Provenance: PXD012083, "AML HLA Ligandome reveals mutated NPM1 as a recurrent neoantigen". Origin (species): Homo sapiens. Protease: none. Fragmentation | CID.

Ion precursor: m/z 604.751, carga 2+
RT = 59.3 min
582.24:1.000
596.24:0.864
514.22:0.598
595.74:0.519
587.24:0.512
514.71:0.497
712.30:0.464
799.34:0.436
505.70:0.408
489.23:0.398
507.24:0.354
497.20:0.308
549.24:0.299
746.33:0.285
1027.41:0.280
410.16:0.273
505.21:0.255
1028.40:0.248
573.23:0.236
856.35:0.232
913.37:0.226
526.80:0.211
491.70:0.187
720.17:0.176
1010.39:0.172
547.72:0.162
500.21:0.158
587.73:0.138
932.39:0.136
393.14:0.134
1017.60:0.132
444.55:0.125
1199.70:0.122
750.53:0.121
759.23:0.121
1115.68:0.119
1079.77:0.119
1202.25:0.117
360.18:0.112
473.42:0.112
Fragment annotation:
410.16 y4+
497.20 y5+
547.72 y9++
393.14 b4+
549.24 b5+
712.30 b6+
799.34 b7+
856.35 b8+
913.37 b9+
1027.41 b10+
514.22 b10++
1010.39 b10-NH3+
505.21 b10-H2O++
505.70 b10-NH3++
595.74 precursor-H2O++
596.24 precursor-NH3++
Call: GGYDRYSGGNY
Confidence: 99%
Modified residues: none | Elemental formula: C52H69N15O19 | Theoretical neutral mass: 1207.4894 Da | Share of listed intensity explained: 50% | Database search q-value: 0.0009 | Protein: RNA-binding protein 3 (RBM3, P98179) | Protein's organism: Homo sapiens | Residues the ladder does not order: Y3-D4